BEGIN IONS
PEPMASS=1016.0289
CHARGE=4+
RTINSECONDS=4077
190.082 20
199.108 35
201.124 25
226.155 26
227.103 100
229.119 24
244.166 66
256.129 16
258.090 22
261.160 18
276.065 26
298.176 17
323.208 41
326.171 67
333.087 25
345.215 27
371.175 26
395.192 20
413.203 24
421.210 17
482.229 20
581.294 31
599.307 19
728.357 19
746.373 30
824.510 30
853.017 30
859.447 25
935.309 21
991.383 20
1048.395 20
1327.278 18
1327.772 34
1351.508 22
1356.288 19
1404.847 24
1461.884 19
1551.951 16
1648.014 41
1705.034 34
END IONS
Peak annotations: no ion series assigned
Possible identities: not identified
Neutral mass: 4060.086 Da

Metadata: Proteins were subjected to digestion with trypsin. Precursors were fragmented using HCD; instrument: Q Exactive.